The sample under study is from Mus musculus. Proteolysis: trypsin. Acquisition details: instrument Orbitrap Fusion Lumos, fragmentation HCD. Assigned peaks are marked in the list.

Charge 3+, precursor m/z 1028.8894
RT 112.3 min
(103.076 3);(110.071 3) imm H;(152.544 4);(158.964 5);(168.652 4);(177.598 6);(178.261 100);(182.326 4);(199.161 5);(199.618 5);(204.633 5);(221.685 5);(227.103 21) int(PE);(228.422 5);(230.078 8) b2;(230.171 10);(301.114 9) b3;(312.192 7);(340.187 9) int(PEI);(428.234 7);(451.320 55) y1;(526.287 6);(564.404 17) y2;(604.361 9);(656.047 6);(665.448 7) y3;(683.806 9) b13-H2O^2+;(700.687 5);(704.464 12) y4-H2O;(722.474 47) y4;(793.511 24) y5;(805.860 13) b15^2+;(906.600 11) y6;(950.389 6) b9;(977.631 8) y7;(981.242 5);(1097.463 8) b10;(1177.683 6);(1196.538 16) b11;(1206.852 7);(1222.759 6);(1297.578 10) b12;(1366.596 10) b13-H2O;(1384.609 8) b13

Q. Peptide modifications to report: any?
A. Reportable modification: yes; a TMTpro tag on K27.

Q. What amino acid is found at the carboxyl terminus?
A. Lysine [K].

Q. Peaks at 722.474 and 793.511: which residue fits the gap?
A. The gap is 71.037, which matches alanine (A), residue mass 71.037.

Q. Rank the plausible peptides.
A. NDANPETHAFVTSPEIVTALAIAGTLK[TMTpro]
Reliability: high

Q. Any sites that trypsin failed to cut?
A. Zero.

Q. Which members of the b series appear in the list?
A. b2, b3, b9, b10, b11, b12, b13 and b15.

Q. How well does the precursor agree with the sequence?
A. By calculation the m/z is 1028.8894, which means an error of 0.0 ppm.